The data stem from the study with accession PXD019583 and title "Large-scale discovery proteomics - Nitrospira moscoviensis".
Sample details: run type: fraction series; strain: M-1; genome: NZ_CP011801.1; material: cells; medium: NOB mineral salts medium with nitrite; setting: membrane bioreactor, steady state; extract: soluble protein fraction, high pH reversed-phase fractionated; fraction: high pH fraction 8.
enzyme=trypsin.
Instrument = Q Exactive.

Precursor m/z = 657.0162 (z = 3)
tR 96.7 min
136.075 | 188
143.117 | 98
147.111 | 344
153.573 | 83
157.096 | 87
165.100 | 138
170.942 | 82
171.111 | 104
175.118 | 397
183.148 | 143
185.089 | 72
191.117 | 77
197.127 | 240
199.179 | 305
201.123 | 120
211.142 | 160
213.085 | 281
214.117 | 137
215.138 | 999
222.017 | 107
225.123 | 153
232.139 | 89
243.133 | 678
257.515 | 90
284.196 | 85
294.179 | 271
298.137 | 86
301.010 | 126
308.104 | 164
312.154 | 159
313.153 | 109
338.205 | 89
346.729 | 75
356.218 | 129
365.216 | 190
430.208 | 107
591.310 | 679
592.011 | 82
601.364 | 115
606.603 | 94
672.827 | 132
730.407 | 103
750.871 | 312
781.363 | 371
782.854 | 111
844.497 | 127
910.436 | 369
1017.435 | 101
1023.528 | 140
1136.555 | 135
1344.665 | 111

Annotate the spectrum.
147.111 y1, 294.179 y2, 365.216 y3, 591.310 y5, 1344.665 y11, 672.827 y11++, 750.871 y13++, 243.133 b2, 356.218 b3, 225.123 b2-H2O, 338.205 b3-H2O, 215.138 a2, 143.117 IG-CO internal, 157.096 GV internal, 171.111 IG internal, 185.089 DP-CO internal, 201.123 VT internal, 213.085 DP internal, 284.196 LIG internal, 298.137 PEA internal

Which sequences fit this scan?
ELLIGVTSFFRDPEAFK
Reliability: 0.99

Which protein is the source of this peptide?
protein-glutamate O-methyltransferase (NITMOv2_3903, A0A0K2GH53), residues 301 to 317.

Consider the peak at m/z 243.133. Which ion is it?
Assignment for m/z 243.133: b2, i.e. the first 2 residues (EL), charge 1+.